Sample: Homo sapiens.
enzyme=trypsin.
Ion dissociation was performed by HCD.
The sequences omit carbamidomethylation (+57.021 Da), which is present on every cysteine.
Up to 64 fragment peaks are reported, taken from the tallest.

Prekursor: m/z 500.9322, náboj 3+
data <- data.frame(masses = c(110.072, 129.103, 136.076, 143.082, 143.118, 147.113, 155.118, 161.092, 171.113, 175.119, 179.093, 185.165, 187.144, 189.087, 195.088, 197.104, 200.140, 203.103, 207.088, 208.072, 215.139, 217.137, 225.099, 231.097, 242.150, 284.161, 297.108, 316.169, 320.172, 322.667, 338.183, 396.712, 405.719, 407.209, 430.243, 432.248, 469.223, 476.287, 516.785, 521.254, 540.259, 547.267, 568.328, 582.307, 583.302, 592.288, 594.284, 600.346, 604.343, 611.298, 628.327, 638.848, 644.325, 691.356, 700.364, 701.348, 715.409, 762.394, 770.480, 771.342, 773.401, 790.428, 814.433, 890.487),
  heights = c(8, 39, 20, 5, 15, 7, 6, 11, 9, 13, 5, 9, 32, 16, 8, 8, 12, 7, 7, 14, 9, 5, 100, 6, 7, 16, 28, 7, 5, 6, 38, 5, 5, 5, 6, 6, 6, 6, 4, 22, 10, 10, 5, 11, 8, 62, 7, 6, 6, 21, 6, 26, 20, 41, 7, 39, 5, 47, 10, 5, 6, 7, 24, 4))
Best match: SHIMAAKAVANTMR (almost certain)
PTMs: none
Theoretical neutral mass: 1499.7701 Da
Bonds covered: 11 of 13
Protein: T-complex protein 1 subunit epsilon (CCT5, P48643)
Residues: 36-49
Peak labels: imm. H 110.07 | internal AA 143.08 | internal AV-CO 143.12 | internal AV 171.11 | y1 175.12 | a2 197.10 | internal AK 200.14 | b2-H2O 207.09 | b2 225.10 | internal AVA 242.15 | internal IMA 316.17 | b3-H2O 320.17 | b3 338.18 | b8-H2O^2+ 396.71 | b8^2+ 405.72 | y3 407.21 | b4 469.22 | y10^2+ 516.79 | y4 521.25 | b5 540.26 | y11^2+ 582.31 | a6 583.30 | y5 592.29 | b6 611.30 | y12^2+ 638.85 | y6 691.36 | y7 762.39 | y8 890.49